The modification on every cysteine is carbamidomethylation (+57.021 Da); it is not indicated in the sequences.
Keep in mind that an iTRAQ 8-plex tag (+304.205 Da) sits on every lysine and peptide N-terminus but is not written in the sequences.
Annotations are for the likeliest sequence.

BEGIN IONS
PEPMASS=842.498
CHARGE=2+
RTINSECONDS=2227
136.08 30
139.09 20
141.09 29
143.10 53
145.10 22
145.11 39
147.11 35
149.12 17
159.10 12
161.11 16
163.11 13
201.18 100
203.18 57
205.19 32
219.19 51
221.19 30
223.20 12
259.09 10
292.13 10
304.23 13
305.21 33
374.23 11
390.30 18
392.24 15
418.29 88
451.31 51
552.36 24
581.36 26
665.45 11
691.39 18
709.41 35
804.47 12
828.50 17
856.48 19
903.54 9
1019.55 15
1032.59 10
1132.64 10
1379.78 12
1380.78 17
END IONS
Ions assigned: 136.08 (imm. Y), 390.30 (a1), 418.29 (b1), 451.31 (y1), 552.36 (y2), 581.36 (b2), 665.45 (y3), 709.41 (b3), 856.48 (b4), 1019.55 (b5), 1132.64 (b6)
Likeliest peptide: LYQFYLTK (99%)
Modified residues: only the fixed ones | Chemical formula: C68[13C]14H126N16[15N]2O19 | Calculated monoisotopic mass: 1682.9857 Da | Intensity explained: 31% | Cleavages seen: 7 of 7 | Protein match: Uncharacterized protein (MAE_03100, B0JMW8) | Location: 165-172 | Taxon: Microcystis aeruginosa | Order not fixed by the main ion series: none

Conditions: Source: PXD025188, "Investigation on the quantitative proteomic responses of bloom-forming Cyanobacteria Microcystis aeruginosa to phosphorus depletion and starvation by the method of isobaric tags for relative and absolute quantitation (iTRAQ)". The sample under study is from Microcystis aeruginosa. The study asks how phosphorus limitation changes the proteome of the bloom-forming cyanobacterium Microcystis aeruginosa FACHB-905 and its microcystin production. Cultures were grown for 7 days at 5.4, 0.054 or 0 mg/L phosphorus, and biological replicates were combined in one 8-plex iTRAQ experiment. The runs are the 15 SCX fractions of that single labelled mixture. Experimental condition: strain: FACHB-905; material: cells; medium: BG-11 with varied phosphorus; time: 7 days; mixed conditions: phosphorus 5.4 mg/L (2 replicates), 0.054 mg/L (3 replicates), 0 mg/L (3 replicates); fraction: SCX fraction 6. Digestion: trypsin. Measured on Q Exactive HF (HCD).